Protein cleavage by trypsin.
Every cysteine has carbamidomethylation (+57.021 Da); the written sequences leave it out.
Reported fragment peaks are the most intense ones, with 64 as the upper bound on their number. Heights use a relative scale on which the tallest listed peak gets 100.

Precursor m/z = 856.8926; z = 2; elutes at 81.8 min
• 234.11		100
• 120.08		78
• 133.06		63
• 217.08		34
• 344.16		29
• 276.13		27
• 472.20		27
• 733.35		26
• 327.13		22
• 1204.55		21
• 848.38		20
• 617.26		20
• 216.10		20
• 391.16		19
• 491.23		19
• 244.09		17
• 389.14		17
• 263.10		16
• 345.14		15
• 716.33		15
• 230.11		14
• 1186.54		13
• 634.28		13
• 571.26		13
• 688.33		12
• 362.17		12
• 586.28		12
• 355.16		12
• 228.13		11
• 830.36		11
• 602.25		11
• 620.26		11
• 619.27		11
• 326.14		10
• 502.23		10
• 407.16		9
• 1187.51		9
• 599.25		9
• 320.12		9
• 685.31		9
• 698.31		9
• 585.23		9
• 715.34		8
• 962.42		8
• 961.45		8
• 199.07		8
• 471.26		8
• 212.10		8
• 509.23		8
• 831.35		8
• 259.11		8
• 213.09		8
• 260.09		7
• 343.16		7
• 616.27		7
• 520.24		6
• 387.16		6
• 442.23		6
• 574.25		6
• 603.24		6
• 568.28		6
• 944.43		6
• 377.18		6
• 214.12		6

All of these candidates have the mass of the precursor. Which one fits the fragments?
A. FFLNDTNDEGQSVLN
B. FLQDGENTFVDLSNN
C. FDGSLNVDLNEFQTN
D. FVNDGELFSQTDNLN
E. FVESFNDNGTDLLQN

FDGSLNVDLNEFQTN, labeled C. Matched b and y ions: 1 for A, 1 for B, 12 for C, 1 for D and 1 for E.

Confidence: near certain
Peak assignments:
m/z 133.06: y1
m/z 234.11: y2
m/z 509.23: y4
m/z 263.10: b2
m/z 320.12: b3
m/z 407.16: b4
m/z 520.24: b5
m/z 634.28: b6
m/z 733.35: b7
m/z 848.38: b8
m/z 961.45: b9
m/z 1204.55: b11
m/z 216.10: y2-H2O
m/z 217.08: y2-NH3
m/z 344.16: y3-H2O
m/z 345.14: y3-NH3
m/z 491.23: y4-H2O
m/z 620.26: y5-H2O
m/z 962.42: y8-H2O
m/z 389.14: b4-H2O
m/z 502.23: b5-H2O
m/z 616.27: b6-H2O
m/z 617.26: b6-NH3
m/z 715.34: b7-H2O
m/z 716.33: b7-NH3
m/z 830.36: b8-H2O
m/z 831.35: b8-NH3
m/z 944.43: b9-NH3
m/z 1186.54: b11-H2O
m/z 1187.51: b11-NH3
m/z 212.10: int. QT-H2O
m/z 214.12: int. NV
m/z 228.13: int. LN
m/z 230.11: int. QT
m/z 244.09: int. NE
m/z 260.09: int. DGS
m/z 276.13: int. FQ
m/z 343.16: int. DLN
m/z 377.18: int. FQT
m/z 391.16: int. NEF
m/z 442.23: int. LNVD
m/z 472.20: int. DLNE
m/z 120.08: imm F